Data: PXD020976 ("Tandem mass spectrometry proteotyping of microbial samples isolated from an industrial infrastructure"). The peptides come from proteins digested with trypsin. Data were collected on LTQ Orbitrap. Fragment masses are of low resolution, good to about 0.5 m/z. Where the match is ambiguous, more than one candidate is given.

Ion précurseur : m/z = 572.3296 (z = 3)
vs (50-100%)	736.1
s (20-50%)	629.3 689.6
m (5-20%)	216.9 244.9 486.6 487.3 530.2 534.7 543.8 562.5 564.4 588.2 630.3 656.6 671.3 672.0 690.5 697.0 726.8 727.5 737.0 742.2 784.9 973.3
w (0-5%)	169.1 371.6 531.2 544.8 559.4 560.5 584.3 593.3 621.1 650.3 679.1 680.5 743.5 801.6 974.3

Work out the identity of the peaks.
530.2 [y5] | 629.3 [y6] | 742.2 [y7] | 371.6 [y7++] | 564.4 [y11++] | 671.3 [y13++] | 736.1 [y14++] | 244.9 [b2] | 588.2 [b5] | 973.3 [b9] | 487.3 [b9++] | 543.8 [b10++] | 593.3 [b11++] | 650.3 [b12++] | 784.9 [b15++] | 584.3 [b11-H2O++] | 216.9 [a2] | 531.2 [y5 iso1] | 630.3 [y6 iso1] | 974.3 [b9 iso1]

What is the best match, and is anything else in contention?
LMETLKEGAIVNGIVK, 99%

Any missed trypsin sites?
1 missed, following K6.

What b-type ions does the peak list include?
b2, b5, b9, b10, b11, b12 and b15.

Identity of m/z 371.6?
m/z 371.6 is due to y7++, that is, the last 7 residues (IVNGIVK), charge 2+.